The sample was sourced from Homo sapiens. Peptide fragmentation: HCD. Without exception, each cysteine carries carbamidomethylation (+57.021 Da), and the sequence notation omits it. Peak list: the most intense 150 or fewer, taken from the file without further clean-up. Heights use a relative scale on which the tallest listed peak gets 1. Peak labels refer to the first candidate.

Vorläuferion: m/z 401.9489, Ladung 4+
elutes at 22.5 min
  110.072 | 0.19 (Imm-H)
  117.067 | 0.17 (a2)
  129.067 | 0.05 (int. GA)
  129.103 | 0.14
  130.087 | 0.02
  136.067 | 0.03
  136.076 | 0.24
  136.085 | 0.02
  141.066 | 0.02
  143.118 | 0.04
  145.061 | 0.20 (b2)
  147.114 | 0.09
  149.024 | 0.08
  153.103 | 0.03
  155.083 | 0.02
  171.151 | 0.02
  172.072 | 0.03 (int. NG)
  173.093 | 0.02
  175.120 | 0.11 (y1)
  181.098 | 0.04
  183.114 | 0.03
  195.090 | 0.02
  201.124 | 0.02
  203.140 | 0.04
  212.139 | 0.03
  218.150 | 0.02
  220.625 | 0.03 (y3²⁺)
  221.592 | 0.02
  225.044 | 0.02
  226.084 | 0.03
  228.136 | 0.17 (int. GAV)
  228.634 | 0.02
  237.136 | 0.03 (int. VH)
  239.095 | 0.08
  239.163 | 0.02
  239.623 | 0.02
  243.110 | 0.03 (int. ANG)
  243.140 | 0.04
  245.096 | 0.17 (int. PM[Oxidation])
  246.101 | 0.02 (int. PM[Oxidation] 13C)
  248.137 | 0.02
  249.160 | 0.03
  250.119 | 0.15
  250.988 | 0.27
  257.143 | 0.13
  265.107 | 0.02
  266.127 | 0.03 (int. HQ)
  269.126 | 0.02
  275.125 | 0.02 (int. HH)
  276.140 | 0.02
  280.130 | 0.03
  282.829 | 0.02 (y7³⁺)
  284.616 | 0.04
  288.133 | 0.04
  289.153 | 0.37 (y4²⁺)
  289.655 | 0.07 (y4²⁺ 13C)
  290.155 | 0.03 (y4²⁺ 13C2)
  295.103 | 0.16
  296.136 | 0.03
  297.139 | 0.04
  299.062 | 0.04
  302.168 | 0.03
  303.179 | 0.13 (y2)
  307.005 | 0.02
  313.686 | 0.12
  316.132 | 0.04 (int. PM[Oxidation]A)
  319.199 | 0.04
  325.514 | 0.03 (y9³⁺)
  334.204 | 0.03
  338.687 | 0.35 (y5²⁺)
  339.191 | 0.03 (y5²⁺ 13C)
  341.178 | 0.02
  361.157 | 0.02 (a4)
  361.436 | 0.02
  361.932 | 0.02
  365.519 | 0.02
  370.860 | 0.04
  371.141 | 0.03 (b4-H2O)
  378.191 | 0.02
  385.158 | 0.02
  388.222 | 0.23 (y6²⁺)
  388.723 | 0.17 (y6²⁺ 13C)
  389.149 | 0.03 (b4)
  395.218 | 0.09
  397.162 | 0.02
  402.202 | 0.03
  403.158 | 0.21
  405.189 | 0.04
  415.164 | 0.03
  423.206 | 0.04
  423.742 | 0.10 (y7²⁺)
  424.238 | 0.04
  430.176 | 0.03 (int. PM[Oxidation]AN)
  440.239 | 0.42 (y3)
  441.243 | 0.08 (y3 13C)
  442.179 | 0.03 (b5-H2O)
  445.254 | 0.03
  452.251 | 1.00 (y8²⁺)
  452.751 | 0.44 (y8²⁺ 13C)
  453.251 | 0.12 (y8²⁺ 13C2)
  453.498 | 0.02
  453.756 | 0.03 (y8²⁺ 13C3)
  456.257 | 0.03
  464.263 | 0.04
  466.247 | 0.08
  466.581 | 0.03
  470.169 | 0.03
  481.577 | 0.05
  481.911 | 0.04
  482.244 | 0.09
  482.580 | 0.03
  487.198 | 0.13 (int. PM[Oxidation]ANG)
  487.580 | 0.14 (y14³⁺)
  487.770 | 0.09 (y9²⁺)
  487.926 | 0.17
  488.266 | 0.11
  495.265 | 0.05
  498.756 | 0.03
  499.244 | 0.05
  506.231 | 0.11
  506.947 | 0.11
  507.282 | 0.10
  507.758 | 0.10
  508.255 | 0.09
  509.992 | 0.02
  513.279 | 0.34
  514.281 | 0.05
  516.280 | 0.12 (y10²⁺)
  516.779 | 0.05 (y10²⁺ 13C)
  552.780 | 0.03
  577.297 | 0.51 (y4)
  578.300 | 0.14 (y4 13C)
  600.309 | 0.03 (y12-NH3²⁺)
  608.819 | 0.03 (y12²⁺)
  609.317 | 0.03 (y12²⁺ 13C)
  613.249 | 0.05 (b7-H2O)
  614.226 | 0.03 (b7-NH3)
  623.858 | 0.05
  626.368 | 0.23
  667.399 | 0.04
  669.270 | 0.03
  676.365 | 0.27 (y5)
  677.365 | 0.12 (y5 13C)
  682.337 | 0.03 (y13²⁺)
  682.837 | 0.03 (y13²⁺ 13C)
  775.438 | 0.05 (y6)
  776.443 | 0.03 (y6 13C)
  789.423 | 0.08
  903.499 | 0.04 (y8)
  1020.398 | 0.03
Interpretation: GSPM[Oxidation]ANGAGAVVHHQR
Assignment confidence: 99%
Other candidates: -
Modifications: oxidation on M4 | Elemental formula: C65H105N25O21S | Precursor error: +1.7 ppm | Bonds covered: 13 of 15 | Protein's organism: Homo sapiens | Measured neutral mass: 1603.766 Da | Order not shown by the fragments: G1-S2, A5-N6